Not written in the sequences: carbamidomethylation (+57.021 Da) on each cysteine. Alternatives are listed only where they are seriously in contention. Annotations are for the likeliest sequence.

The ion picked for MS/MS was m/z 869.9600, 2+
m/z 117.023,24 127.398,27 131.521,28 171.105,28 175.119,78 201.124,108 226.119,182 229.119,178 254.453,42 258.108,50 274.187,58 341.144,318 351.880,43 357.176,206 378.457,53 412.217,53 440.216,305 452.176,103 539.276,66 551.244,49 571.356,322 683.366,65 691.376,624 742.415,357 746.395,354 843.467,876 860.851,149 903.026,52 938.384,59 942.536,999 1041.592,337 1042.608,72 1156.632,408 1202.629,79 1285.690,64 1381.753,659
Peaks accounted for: 175.12 (y1); 274.19 (y2); 571.36 (y5); 742.42 (y7); 843.47 (y8); 942.54 (y9); 1041.59 (y10); 1156.63 (y11); 1381.75 (y13); 691.38 (y13++); 229.12 (b2); 357.18 (b3); 746.40 (y14-H2O++); 201.12 (a2); 226.12 (int. QP); 258.11 (int. EQ); 341.14 (int. PQD); 412.22 (int. NPTV); 440.22 (int. PQDV)
Hits:
1. VEQPQDVVTGNPTVVR isolated at M+1 0.90
Mods: none
Elemental formula: C74H124N22O26
Theoretical neutral mass: 1736.9057 Da
Protein match: Ras GTPase-activating-like protein IQGAP3 (IQGAP3, Q86VI3)
Position in protein: 1022-1037
Observed mass: 1737.905 Da (M+1 peak)
Order not fixed by the main ion series: V1-E2, P4-Q5, G10-N11, P12-V14

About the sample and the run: The biological source of the sample is Homo sapiens. Proteolytic enzyme: trypsin. Fragmentation by HCD.